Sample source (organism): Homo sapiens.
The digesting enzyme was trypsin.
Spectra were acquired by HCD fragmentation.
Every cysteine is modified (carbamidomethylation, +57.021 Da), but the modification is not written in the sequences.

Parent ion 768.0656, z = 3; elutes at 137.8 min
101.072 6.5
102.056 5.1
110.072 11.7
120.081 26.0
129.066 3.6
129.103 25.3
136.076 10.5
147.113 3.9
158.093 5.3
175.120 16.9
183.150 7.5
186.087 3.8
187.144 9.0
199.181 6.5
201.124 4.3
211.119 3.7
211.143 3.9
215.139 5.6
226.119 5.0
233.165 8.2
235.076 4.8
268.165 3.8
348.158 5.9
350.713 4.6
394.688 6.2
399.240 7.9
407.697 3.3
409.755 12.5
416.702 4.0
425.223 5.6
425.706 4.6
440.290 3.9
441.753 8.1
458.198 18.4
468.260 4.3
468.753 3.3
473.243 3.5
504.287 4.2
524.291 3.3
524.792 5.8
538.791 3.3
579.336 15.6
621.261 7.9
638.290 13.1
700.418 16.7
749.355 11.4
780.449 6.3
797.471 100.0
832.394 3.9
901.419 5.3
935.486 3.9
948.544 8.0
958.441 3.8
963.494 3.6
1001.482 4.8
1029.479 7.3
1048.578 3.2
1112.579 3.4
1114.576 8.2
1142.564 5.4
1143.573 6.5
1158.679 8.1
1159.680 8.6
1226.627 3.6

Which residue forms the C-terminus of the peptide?
Arginine, symbol R.

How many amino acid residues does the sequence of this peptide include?
Residue count: 20.

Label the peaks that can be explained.
ion	m/z
y1	175.120
y6	700.418
y6 2+	350.713
y7	797.471
y7 2+	399.240
y10	1112.579
y11	1226.627
b4	458.198
b5	621.261
b6	749.355
b7 2+	425.706
b8	963.494
b9 2+	538.791
y1-NH3	158.093
y7-NH3	780.449
b2-NH3	211.119
b7-H2O	832.394
b7-H2O 2+	416.702
b8-H2O 2+	473.243
NA internal	186.087
TL-CO internal	187.144
TL internal	215.139
PPMV internal	425.223
PPMVV internal	524.291
immonium E	102.056
immonium Y	136.076

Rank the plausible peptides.
ARDDYKTLINAEDPPMVVVR (confidence 0.99)